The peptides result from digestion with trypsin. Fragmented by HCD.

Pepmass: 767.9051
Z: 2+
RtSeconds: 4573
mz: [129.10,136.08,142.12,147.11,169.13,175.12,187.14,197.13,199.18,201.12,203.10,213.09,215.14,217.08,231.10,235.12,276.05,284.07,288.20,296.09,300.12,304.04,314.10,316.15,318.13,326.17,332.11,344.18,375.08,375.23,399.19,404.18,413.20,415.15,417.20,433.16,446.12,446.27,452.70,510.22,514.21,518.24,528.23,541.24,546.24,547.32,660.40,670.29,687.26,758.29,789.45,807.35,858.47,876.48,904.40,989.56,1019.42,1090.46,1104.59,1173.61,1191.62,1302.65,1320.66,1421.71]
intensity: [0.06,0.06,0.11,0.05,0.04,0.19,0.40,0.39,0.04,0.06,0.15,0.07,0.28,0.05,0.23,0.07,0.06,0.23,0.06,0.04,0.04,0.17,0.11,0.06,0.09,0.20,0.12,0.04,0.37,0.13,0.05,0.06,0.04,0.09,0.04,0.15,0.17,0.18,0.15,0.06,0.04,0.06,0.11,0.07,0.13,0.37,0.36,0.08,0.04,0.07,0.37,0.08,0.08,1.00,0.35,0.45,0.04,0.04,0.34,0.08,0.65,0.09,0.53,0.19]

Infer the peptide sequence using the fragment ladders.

With m/z 767.9051 and charge 2+, the precursor has a neutral mass of 1533.796 Da.

From a start of water plus a proton (19.018), the y ions read from the C-terminal end:
y1 175.12: +156.10 = R
y2 288.20: +113.08 = L/I
y3 375.23: +87.03 = S
y4 446.27: +71.04 = A
y5 547.32: +101.05 = T
y6 660.40: +113.08 = L/I
y7 789.45: +129.05 = tentatively E
y8 876.48: +87.03 = S
y9 989.56: +113.08 = L/I
y10 1104.59: +115.03 = D
y11 1191.62: +87.03 = S
y12 1320.66: +129.04 = E
y13 1421.71: +101.05 = T
What remains between the final y ion and the whole peptide (MH+)? 113.09 = L/I

The b series is read from the N-terminus and starts from a proton (1.007):
b2 215.14: +214.13 = a gap consistent with L/I + T
b3 344.18: +129.04 = E
b5 546.24: +202.06 = a gap consistent with A + M, or D + S

Partial sequence: LTESDLS[gap 129.05]LTASLR. L = Leu or Ile.

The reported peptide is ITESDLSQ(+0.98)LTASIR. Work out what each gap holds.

129.05 = Q(+0.98) (calculated 129.043)
Total: 1533.789 Da calculated, 1533.796 Da from the precursor.

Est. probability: 0.99
Fragment assignments:
  175.12 y1+
  288.20 y2+
  375.23 y3+
  446.27 y4+
  547.32 y5+
  660.40 y6+
  789.45 y7+
  876.48 y8+
  989.56 y9+
  1104.59 y10+
  1191.62 y11+
  1320.66 y12+
  1421.71 y13+
  215.14 b2+
  344.18 b3+
  546.24 b5+
  858.47 y8-H2O+
  1173.61 y11-H2O+
  1302.65 y12-H2O+
  197.13 b2-H2O+
  326.17 b3-H2O+
  413.20 b4-H2O+
  528.23 b5-H2O+
  187.14 a2+
  518.24 a5+
  201.12 int(LS)
  203.10 int(TE-CO)
  213.09 int(TE-H2O)
  217.08 int(ES)
  231.10 int(TE)
  300.12 int(TES-H2O)
  314.10 int(ESD-H2O)
  316.15 int(SDL)
  318.13 int(TES)
  332.11 int(ESD)
  433.16 int(TESD)